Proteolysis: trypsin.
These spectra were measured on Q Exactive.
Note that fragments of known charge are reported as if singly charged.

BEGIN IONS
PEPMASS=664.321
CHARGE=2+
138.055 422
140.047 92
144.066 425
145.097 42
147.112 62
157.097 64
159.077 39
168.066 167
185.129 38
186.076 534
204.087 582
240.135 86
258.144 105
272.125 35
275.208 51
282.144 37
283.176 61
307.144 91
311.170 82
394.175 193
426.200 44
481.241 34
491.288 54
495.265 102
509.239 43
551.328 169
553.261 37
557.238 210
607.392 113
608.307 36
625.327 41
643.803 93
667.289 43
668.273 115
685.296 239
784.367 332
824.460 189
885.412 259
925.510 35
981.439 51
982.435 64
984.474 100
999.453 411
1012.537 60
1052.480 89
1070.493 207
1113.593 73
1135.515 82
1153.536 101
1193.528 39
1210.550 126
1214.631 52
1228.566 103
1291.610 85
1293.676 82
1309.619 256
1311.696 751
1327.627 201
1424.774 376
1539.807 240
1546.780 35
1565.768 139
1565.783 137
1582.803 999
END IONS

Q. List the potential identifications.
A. VGTANTVQYSC(cam)K
Match confidence: confident
Other candidates: none

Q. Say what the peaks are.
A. 147.112 [y1 +K], 307.144 [y2 +C(cam)], 394.175 [y3 +S], 557.238 [y4 +Y], 685.296 [y5 +Q], 784.367 [y6 +V], 885.412 [y7 +T], 999.453 [y8 +N], 1070.493 [y9 +A], 1228.566 [y11 +GT], 157.097 [b2 +VG], 258.144 [b3 +T], 667.289 [y5-H2O], 668.273 [y5-NH3], 981.439 [y8-H2O], 982.435 [y8-NH3], 1052.480 [y9-H2O], 1153.536 [y10-H2O], 1210.550 [y11-H2O], 240.135 [b3-H2O], 311.170 [b4-H2O], 426.200 [b5-NH3], 625.327 [b7-H2O], 1327.627 [precursor]

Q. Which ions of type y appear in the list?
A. y1, y2, y3, y4, y5, y6, y7, y8, y9 and y11.

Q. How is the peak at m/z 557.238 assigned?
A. The ion y4 gives the peak at m/z 557.238; it corresponds to the last 4 residues (YSCK), charge 1+.

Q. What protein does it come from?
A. Putative E3 ubiquitin-protein ligase UBR7 (NEMVEDRAFT_v1g114533, A7SDR6), residues 405 to 416.

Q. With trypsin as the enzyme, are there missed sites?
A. Missed sites: 0.